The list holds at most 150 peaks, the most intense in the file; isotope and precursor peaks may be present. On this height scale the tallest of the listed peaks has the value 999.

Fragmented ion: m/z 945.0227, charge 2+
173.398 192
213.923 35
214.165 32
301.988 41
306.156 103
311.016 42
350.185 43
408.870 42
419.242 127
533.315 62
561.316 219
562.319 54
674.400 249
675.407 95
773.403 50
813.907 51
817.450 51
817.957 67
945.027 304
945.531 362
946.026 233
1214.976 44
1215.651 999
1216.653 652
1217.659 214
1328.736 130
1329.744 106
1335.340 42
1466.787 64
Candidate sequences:
* AALPAHIPVFVGTGQPSAR - low
Peak assignments: 306.156 -> internal PAH, 419.242 -> internal LPAH, 561.316 -> b6, 562.319 -> b6 M+1, 674.400 -> b7, 675.407 -> b7 M+1, 817.450 -> y16 2+, 817.957 -> y16 2+ M+1, 945.027 -> p 2+, 945.531 -> p 2+ M+1, 946.026 -> p 2+ M+2, 1215.651 -> y12, 1216.653 -> y12 M+1, 1217.659 -> y12 M+2, 1328.736 -> y13, 1329.744 -> y13 M+1

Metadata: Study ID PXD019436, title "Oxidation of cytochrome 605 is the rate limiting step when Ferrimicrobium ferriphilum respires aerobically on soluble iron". Species: Ferrimicrobium acidiphilum DSM 19497. Experimental condition: run type: fraction series; strain: DSM 19497; material: cells; fraction: basic reverse phase fraction 02. The digesting enzyme was trypsin. Acquisition details: instrument Orbitrap Fusion, fragmentation HCD.